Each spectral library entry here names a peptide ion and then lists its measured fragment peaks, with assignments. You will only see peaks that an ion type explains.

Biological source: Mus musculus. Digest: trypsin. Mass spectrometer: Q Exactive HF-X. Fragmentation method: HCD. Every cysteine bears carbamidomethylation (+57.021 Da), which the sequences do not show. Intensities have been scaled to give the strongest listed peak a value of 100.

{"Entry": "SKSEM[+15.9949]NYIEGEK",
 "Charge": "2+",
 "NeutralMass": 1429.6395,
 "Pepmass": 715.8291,
 "mzs": [129.102, 130.087, 136.076, 147.113, 198.125, 216.134, 333.177, 432.204, 462.219, 515.245, 575.297, 683.825, 684.329, 706.819, 852.395, 1110.473, 1215.510],
 "intensities": [100, 10, 13, 20, 14, 37, 25, 10, 16, 11, 8, 22, 25, 13, 9, 9, 28],
 "ann": ["y1-H2O", "y1-NH3", "imm Y", "y1", "b2-H2O", "b2", "y3", "b4", "y4", "b5-CH4SO", "y5", "precursor-CH4SO^2", "precursor-CH4SO^2 M+1", "precursor-H2O^2", "y7", "y9-H2O", "y10"]}
Estimated confidence: 99%

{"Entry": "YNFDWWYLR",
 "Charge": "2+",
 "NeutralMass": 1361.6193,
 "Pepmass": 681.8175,
 "mzs": [120.081, 136.076, 159.092, 175.120, 234.124, 250.119, 261.087, 262.118, 278.114, 288.203, 451.268, 523.186, 637.348, 823.427, 938.455, 1085.521, 1182.535, 1199.560],
 "intensities": [30, 100, 21, 23, 5, 11, 17, 4, 54, 10, 24, 6, 34, 50, 30, 47, 5, 12],
 "ann": ["imm F", "imm Y", "imm W", "y1", "internal NF-CO", "a2", "b2-NH3", "internal NF", "b2", "y2", "y3", "b4-NH3", "y4", "y5", "y6", "y7", "y8-NH3", "y8"]}
Estimated confidence: 99%